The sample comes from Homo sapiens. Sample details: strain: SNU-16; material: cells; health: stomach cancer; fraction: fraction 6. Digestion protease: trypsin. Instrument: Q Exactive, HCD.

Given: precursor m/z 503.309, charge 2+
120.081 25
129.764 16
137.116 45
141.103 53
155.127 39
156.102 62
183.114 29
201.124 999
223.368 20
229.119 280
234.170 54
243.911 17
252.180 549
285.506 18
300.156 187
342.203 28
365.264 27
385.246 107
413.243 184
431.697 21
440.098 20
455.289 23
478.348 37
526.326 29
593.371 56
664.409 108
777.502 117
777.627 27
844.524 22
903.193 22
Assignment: DILADLIPK[Label:13C(6)15N(2)] (secure, 99%)
Molecular formula: C40[13C]6H80N8[15N]2O14 | Explained intensity: 87% | Backbone bonds with an ion: 7 of 8 | Protein match: Citrate synthase, mitochondrial (CS, O75390) | Residues: 35-43 | Taxon: Homo sapiens | Precursor neutral mass: 1004.603 Da | Residues whose order the peaks leave open: D1-I2
Peak identities:
137.116 → y1-H2O
155.127 → y1
201.124 → a2
229.119 → b2
234.170 → y2-H2O
252.180 → y2
300.156 → int. LAD
342.203 → b3
365.264 → y3
385.246 → a4
413.243 → b4
478.348 → y4
593.371 → y5
664.409 → y6
777.502 → y7